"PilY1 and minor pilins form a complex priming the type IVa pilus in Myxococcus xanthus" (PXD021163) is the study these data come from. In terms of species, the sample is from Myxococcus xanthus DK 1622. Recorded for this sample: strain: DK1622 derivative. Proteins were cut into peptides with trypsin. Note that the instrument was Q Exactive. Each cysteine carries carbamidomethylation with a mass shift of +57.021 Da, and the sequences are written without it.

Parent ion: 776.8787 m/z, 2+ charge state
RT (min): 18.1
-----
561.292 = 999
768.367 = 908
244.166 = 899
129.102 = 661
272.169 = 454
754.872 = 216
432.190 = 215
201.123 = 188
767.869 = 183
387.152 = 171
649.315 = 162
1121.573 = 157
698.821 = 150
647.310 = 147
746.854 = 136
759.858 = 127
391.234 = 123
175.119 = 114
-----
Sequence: KMGDEFGTTTGRPR (90%)
PTMs: none
Chemical formula: C64H105N21O22S
Bonds covered: 4 of 13
Source protein: Adenylosuccinate synthetase (purA, Q1D936)
Residues: 298-311
Taxon: Myxococcus xanthus
Neutral mass: 1551.743 Da
Residues whose order the peaks leave open: K1-M2, G3-D4, E5-R12
Assignments:
-----
561.292 = 999 = y10²⁺
768.367 = 908 = p-NH3²⁺
244.166 = 899 = unknown
129.102 = 661 = unknown
272.169 = 454 = y2
754.872 = 216 = unknown
432.190 = 215 = b4
201.123 = 188 = unknown
767.869 = 183 = p-H2O²⁺
387.152 = 171 = unknown
649.315 = 162 = unknown
1121.573 = 157 = y10
698.821 = 150 = unknown
647.310 = 147 = y12²⁺
746.854 = 136 = unknown
759.858 = 127 = unknown
391.234 = 123 = unknown
175.119 = 114 = y1
-----